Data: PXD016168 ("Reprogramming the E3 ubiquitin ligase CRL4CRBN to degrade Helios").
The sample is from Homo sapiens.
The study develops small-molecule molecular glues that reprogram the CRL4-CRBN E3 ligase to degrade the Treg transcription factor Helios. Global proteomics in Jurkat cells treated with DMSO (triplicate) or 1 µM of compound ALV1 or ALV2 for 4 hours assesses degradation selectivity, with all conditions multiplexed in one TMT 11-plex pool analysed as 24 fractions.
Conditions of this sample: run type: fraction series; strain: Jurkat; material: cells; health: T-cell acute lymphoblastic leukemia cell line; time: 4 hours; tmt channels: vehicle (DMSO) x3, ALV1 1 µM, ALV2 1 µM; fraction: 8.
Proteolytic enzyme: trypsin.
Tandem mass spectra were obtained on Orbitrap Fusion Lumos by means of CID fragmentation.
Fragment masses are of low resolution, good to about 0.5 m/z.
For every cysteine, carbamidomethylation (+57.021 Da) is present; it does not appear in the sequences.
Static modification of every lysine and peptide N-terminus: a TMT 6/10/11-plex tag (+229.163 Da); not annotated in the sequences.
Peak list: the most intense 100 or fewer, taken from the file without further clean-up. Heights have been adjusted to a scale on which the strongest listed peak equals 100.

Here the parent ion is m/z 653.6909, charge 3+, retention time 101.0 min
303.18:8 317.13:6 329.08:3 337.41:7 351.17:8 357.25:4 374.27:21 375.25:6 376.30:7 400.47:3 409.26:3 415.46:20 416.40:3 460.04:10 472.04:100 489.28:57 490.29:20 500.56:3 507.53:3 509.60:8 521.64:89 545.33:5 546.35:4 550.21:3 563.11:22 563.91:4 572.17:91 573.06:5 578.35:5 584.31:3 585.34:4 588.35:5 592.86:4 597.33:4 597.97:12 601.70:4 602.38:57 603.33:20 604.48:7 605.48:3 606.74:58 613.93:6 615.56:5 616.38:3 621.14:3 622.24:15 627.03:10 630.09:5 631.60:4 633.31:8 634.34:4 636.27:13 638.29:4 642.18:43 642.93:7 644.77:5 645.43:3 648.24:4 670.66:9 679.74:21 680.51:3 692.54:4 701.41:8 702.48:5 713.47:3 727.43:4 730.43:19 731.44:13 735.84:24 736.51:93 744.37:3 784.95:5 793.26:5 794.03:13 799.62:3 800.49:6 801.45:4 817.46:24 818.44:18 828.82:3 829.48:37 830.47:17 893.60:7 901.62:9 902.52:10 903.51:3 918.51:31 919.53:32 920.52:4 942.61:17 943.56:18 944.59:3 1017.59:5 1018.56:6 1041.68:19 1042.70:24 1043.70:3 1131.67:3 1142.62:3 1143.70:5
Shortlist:
1. PM(ox)NIQLVTSQIDAQR [confident, 99%]
PTMs: oxidation on M2 | Formula: C80[13C]4H144N23[15N]O27S | Monoisotopic mass: 1958.0458 Da | Bond coverage: 11 of 14 | Protein: THO complex subunit 4 (ALYREF, Q86V81) | Location: 175-189 | Species: Homo sapiens | Neutral mass: 1958.051 Da
Fragment ions: 303.18 [y2]; 374.27 [y3]; 375.25 [y3 isotope]; 409.26 [y7²⁺]; 415.46 [b5²⁺]; 460.04 [y8²⁺]; 472.04 [b6²⁺]; 489.28 [y4]; 490.29 [y4 isotope]; 521.64 [b7²⁺]; 563.11 [b8-H2O²⁺]; 572.17 [b8²⁺]; 584.31 [y5-H2O]; 585.34 [y5-NH3]; 588.35 [b3]; 602.38 [y5]; 603.33 [y5 isotope]; 670.66 [b10-H2O²⁺]; 679.74 [b10²⁺]; 701.41 [b4]; 730.43 [y6]; 735.84 [b11²⁺]; 817.46 [y7]; 829.48 [b5]; 830.47 [b5 isotope]; 918.51 [y8]; 942.61 [b6]; 1017.59 [y9]; 1041.68 [b7]; 1142.62 [b8]